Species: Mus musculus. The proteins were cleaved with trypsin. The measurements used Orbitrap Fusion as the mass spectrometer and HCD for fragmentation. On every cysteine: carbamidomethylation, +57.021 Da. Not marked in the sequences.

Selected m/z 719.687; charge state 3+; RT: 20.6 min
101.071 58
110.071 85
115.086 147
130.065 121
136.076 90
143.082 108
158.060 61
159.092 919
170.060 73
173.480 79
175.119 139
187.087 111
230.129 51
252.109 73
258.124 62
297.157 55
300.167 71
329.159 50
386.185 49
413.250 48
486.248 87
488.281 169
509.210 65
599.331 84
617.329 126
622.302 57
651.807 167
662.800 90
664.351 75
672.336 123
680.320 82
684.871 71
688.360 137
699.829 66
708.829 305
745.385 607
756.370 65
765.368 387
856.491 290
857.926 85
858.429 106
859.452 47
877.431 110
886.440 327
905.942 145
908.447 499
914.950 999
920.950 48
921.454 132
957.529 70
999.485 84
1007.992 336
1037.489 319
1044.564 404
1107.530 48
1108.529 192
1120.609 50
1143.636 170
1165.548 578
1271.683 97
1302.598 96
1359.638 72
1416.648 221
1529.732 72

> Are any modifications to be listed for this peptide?
Yes, this peptide carries a diglycine remnant of ubiquitin on K5.

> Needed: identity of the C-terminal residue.
It is arginine (R).

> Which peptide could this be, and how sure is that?
AAWGK[GG]IGGHGAEYGAEALER
Confidence in the match: 99%
Also possible: none

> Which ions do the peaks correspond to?
immonium H at 110.071, a2 at 115.086, immonium Y at 136.076, b2 at 143.082, immonium W at 159.092, y1 at 175.119, int(AW-CO) at 230.129, int(GGH) at 252.109, int(AW) at 258.124, int(GK[GG]) at 300.167, b3 at 329.159, b4 at 386.185, int(GK[GG]I) at 413.250, int(WGK[GG]) at 486.248, y4 at 488.281, int(WGK[GG]I) at 599.331, y5 at 617.329, y12++ at 651.807, y13++ at 680.320, y6 at 688.360, y14-H2O++ at 699.829, y14++ at 708.829, y7 at 745.385, y15-H2O++ at 756.370, y15++ at 765.368, y16-H2O++ at 877.431, y16++ at 886.440, y17-H2O++ at 905.942, y8 at 908.447, y17++ at 914.950, y18-NH3++ at 999.485, y18++ at 1007.992, y9 at 1037.489, y10 at 1108.529, y11 at 1165.548, y12 at 1302.598, y13 at 1359.638, y14 at 1416.648, y15 at 1529.732

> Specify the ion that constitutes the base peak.
At m/z 914.950 the ion is y17++, which denotes the last 17 residues (GKIGGHGAEYGAEALER), charge 2+.

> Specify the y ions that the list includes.
y1, y4, y5, y6, y7, y8, y9, y10, y11, y12, y13, y14, y15, y16, y17 and y18.

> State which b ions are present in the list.
b2, b3 and b4.

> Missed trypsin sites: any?
No missed sites.